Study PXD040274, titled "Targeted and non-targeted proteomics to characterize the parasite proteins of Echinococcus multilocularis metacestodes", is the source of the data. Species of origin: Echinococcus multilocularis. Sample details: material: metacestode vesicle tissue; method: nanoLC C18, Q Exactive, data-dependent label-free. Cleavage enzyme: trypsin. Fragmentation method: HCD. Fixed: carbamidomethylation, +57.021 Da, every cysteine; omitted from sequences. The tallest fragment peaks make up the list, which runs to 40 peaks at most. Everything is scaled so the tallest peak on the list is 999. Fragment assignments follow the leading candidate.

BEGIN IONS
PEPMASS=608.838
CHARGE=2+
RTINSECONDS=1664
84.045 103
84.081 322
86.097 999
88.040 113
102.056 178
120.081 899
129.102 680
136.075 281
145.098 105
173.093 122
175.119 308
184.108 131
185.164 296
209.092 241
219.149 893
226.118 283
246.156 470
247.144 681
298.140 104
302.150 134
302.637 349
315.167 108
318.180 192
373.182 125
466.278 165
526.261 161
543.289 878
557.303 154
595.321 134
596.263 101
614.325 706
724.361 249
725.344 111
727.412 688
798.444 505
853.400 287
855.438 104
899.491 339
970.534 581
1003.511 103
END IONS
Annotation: 175.119 y1 +R, 246.156 y2 +A, 543.289 y5 +PAE, 614.325 y6 +A, 727.412 y7 +L, 798.444 y8 +A, 899.491 y9 +T, 970.534 y10 +A, 247.144 b2 +VF, 318.180 b3 +A, 526.261 y5-NH3, 219.149 a2, 145.098 int. AT-CO, 173.093 int. AT, 298.140 int. PAE, 84.045 immonium E-H2O, 86.097 immonium L/I, 102.056 immonium E, 120.081 immonium F
Putative IDs:
  VFATALAPAEAR, very high
Elemental formula: C55H89N15O16; Theoretical neutral mass: 1215.6612 Da; Share of listed intensity explained: 67%; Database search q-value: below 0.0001; Protein: Serine:threonine protein phosphatase 2A 65 kDa (A0A068Y1G7); Precursor neutral mass: 1215.661 Da
Probable co-eluting peptide: NKVNTLDALEEEYRK, 3+, precursor 607.98. Ions: 466.278 y3, 557.303 b5, 595.321 y4, 724.361 y5, 853.400 y6